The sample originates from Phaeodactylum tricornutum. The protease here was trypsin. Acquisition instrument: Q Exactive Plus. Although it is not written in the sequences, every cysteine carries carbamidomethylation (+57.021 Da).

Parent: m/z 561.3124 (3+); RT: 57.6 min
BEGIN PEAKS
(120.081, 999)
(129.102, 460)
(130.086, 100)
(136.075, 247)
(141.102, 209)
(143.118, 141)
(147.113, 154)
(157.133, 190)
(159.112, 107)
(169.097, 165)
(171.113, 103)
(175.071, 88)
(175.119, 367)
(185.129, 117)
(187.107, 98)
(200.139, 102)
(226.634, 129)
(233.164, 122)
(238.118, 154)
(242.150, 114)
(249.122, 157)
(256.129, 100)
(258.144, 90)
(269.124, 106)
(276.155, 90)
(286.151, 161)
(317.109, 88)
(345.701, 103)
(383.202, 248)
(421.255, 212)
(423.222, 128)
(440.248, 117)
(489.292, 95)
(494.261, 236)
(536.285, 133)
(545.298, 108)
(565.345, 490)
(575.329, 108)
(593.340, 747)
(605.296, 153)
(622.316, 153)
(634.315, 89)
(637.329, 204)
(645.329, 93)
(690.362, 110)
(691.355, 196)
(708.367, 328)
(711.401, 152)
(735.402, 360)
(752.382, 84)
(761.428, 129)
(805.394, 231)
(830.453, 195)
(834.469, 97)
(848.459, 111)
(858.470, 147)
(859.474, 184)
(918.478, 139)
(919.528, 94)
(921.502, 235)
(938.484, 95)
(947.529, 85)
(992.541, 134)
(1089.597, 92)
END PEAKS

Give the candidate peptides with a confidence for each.
ERPPLPASVLQAFEK (confident, 99%)

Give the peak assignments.
120.081: imm. F
129.102: y1-18
130.086: y1-17
141.102: internal-PA-28
147.113: y1
159.112: internal-SV-28
169.097: internal-PA
187.107: internal-SV
238.118: internal-PAS-18
242.150: internal-LQ
256.129: internal-PAS
258.144: y2-18
269.124: b2-17
276.155: y2
286.151: b2
345.701: b6^2+
383.202: b3
423.222: y3
494.261: y4
545.298: y10^2+
565.345: a5
575.329: b5-18
593.340: b5
605.296: y5-17
622.316: y5
735.402: y6
761.428: b7
830.453: b8-18
834.469: y7
848.459: b8
919.528: a9
921.502: y8
947.529: b9
992.541: y9
1089.597: y10

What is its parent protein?
NADP-dependent oxidoreductase domain-containing protein (PHATRDRAFT_43140, B7FQS2), residues 305 to 319.